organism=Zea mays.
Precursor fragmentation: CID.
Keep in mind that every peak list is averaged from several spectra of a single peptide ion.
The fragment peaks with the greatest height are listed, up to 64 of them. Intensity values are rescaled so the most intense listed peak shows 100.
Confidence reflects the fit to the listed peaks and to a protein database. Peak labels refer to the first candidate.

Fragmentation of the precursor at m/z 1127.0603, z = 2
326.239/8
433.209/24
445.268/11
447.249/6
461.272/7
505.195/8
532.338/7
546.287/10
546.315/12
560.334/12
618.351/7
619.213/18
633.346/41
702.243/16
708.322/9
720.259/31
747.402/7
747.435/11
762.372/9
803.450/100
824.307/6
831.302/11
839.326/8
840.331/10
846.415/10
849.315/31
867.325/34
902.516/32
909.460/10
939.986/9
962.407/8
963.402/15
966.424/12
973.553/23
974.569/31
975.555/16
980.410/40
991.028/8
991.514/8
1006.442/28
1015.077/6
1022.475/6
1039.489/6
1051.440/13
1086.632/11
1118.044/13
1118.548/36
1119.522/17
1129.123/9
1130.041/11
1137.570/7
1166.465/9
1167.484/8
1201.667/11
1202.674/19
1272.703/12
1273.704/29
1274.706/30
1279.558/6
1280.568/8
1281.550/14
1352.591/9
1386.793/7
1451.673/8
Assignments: 747.435 is y7, 974.569 is y10, 1202.674 is y12, 1273.704 is y13, 1386.793 is y14, 939.986 is y18²⁺, 619.213 is b6, 720.259 is b7, 867.325 is b8, 980.410 is b9, 1051.440 is b10, 1166.465 is b11, 1279.558 is b12, 702.243 is b7-H2O, 849.315 is b8-H2O, 962.407 is b9-H2O, 839.326 is a8, 1118.044 is p-H2O²⁺, 1118.548 is p-NH3²⁺, 1167.484 is b11 M+1, 1274.706 is y13 M+1, 1280.568 is b12 M+1
Best match: SGETEDTFIADLAVGLSTGQ[Deamidated]IK, 90%
Calculated monoisotopic mass: 2252.1060 Da; From protein: Enolase 2 (ENO2, P42895); Species: Zea mays